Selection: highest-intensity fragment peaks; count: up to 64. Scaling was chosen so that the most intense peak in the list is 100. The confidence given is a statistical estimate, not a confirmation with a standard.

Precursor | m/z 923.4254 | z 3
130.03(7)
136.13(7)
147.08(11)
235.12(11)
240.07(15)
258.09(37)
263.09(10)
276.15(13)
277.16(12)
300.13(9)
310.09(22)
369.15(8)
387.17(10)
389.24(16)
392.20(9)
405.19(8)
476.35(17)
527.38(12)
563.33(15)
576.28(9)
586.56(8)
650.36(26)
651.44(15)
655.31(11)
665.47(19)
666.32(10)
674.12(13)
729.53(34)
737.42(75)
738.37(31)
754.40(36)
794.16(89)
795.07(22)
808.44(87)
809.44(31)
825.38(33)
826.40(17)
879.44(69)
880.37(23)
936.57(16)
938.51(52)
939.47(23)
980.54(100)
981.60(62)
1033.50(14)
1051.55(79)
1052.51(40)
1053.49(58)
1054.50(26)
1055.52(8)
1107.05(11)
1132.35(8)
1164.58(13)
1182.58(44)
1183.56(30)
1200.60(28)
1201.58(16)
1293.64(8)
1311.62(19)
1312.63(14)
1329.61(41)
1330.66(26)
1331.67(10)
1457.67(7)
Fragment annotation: nothing assigned
Assignment: not identified
Neutral mass: 2767.254 Da

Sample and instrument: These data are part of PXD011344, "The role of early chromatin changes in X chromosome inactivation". Biological source: Mus musculus. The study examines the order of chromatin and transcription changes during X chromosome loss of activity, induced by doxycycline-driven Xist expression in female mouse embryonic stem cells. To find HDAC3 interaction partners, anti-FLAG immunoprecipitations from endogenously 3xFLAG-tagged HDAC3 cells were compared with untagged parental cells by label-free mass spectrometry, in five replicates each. Digestion protease: trypsin. Instrument: Orbitrap Fusion; fragmentation: HCD. Fragment m/z values are accurate only to about 0.5.